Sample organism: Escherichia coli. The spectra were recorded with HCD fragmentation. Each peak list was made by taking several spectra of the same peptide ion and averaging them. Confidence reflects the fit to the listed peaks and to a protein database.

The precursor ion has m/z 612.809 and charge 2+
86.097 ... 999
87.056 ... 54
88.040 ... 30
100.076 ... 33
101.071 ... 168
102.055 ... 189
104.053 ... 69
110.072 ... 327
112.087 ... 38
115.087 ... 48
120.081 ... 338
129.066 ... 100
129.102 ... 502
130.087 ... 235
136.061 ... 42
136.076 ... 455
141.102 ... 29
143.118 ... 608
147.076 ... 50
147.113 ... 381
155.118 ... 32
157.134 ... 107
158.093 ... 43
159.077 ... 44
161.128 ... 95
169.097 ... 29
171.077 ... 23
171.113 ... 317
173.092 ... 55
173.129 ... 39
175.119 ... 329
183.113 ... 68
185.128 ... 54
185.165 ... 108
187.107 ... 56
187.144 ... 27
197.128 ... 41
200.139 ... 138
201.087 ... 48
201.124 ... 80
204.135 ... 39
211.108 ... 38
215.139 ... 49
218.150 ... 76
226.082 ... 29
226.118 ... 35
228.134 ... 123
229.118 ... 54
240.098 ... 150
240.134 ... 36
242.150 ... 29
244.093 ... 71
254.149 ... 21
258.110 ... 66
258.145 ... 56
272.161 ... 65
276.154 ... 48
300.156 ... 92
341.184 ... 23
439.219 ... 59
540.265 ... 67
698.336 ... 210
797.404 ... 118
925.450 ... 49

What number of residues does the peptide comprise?
11 amino acid residues.

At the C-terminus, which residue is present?
K, that is, lysine.

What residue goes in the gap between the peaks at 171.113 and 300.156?
A residue mass of 129.043, that of glutamate (E), matches the observed gap of 129.043.

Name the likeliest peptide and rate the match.
GLEQVSATYEK [0.99]

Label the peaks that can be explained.
86.097: L/I immonium, 101.071: Q immonium, 102.055: E immonium, 129.102: y1-H2O, 130.087: y1-NH3, 136.076: Y immonium, 143.118: a2, 147.113: y1, 159.077: int(SA), 169.097: int(VS-H2O), 171.113: b2, 173.092: int(AT), 187.107: int(VS), 200.139: int(QV-CO), 228.134: int(QV), 240.098: int(EQ-H2O), 258.110: int(EQ), 258.145: y2-H2O, 272.161: a3, 276.154: y2, 300.156: b3, 439.219: y3, 540.265: y4, 698.336: y6, 797.404: y7